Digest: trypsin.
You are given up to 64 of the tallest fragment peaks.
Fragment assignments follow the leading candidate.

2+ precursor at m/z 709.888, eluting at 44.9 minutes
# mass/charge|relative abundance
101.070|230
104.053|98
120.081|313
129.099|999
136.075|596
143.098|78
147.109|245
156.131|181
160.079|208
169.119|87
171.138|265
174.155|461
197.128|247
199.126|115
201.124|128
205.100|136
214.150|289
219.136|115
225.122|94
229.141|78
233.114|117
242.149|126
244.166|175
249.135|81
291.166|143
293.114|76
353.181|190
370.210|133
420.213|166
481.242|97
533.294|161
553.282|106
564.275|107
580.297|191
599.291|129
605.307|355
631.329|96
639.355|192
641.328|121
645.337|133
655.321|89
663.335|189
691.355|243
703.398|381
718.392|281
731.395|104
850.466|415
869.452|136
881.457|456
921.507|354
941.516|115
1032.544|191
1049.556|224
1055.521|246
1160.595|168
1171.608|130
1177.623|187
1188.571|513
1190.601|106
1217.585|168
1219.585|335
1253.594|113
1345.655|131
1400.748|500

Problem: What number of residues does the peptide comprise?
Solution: The peptide has 13 residues.

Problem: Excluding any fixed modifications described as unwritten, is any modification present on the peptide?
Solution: No reportable modification.

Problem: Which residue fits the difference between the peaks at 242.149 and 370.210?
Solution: The peaks are 128.061 apart, matching glutamine (Q) with residue mass 128.059.

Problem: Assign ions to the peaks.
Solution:
  291.166 y3
  420.213 y4
  533.294 y5
  703.398 y7
  850.466 y8
  921.507 y9
  1049.556 y10
  1177.623 y11
  242.149 b2
  370.210 b3
  1032.544 y10-NH3
  1160.595 y11-NH3
  225.122 b2-NH3
  353.181 b3-NH3
  481.242 b4-NH3
  869.452 b8-NH3
  101.070 a1
  120.081 Imm-F

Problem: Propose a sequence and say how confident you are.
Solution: QLQQAFGLLEGSK
Match confidence: 0.99

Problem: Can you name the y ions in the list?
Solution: y3, y4, y5, y7, y8, y9, y10 and y11.

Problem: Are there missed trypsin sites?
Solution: Missed sites: 0.

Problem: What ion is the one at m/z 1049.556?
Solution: m/z 1049.556 is assigned as y10, that is, the last 10 residues (QAFGLLEGSK), charge 1+.

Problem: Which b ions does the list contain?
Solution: b2 and b3.